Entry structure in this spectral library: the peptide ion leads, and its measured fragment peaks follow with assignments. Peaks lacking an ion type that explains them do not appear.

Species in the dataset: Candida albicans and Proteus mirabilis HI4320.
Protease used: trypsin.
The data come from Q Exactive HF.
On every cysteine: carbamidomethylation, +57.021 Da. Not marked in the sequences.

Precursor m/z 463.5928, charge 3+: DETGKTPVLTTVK
129.10 / 100 y1-H2O+
130.09 / 30 y1-NH3+
147.11 / 32 y1+
217.08 / 58 a2+
245.08 / 17 b2+
246.18 / 15 y2+
269.16 / 6 internal-TGK-H2O
280.17 / 7 internal-TPV-H2O
287.17 / 14 internal-TGK
298.18 / 17 internal-TPV
310.21 / 5 internal-PVL
347.23 / 8 y3+
388.22 / 10 internal-TGKT
448.28 / 24 y4+
561.36 / 25 y5+
614.28 / 7 b6-H2O+
757.48 / 15 y7+
Certainty: 99%